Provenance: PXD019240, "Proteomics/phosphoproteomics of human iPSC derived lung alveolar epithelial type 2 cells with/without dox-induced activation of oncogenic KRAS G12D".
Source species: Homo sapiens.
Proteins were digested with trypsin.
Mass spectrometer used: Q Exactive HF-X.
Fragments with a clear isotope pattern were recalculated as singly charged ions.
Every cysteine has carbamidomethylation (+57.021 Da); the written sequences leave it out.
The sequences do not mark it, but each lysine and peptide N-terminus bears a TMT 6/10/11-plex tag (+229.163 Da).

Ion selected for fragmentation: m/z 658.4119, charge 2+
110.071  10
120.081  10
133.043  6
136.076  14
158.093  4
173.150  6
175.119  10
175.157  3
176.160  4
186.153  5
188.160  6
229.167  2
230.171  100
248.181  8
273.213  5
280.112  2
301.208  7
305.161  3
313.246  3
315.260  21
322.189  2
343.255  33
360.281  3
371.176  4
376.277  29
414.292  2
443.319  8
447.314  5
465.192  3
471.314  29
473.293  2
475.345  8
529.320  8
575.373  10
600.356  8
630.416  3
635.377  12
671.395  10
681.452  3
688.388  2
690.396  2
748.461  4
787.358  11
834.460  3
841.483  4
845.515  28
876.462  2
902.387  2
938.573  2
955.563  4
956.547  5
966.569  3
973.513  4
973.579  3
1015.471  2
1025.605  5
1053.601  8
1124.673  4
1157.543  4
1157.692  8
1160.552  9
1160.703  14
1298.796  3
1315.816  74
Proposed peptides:
  LQPLCVK (99%)
Modified residues: only the fixed ones
Elemental formula: C54[13C]8H108N12[15N]2O14S
Intensity explained: 60%
Bond coverage: 6 of 6
Protein's organism: Homo sapiens
Identified fragments:
ion	m/z
y1	376.277
y2	475.345
y3	635.377
y4	748.461
y5	845.515
y6	973.579
b1	343.255
b2	471.314
b4	681.452
b5	841.483
y6-NH3	956.547
a1	315.260
a2	443.319
p	1315.816
PLC internal	371.176
C(cam) immonium	133.043
intact tag	230.171